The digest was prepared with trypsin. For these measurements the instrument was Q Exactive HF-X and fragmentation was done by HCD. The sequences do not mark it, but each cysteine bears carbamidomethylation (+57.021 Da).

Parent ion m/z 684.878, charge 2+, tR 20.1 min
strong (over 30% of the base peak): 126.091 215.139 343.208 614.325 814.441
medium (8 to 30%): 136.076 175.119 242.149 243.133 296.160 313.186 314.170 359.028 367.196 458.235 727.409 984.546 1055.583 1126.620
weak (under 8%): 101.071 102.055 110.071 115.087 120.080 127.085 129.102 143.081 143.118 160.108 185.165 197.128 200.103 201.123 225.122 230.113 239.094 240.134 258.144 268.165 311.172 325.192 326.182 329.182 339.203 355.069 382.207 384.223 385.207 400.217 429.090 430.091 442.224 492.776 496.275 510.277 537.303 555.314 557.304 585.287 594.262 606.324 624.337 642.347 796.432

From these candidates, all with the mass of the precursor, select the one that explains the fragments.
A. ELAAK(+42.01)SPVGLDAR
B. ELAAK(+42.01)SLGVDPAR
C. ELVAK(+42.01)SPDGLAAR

B, namely ELAAK(+42.01)SLGVDPAR.

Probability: 99%
Peak assignments:
175.119,y1
343.208,y3
458.235,y4
557.304,y5
614.325,y6
727.409,y7
814.441,y8
984.546,y9
492.776,y9^2+
1055.583,y10
1126.620,y11
243.133,b2
314.170,b3
385.207,b4
555.314,b5
642.347,b6
326.182,y3-NH3
796.432,y8-H2O
225.122,b2-H2O
296.160,b3-H2O
367.196,b4-H2O
537.303,b5-H2O
624.337,b6-H2O
102.055,a1
215.139,a2
115.087,AA-CO internal
143.081,AA internal
201.123,SL internal
240.134,K(+42.01)S-H2O internal
242.149,AK(+42.01) internal
258.144,K(+42.01)S internal
311.172,AK(+42.01)S-H2O internal
313.186,AAK(+42.01) internal
329.182,AK(+42.01)S internal
400.217,AAK(+42.01)S internal
126.091,imm(K(ac)-NH3)
143.118,imm(K(ac))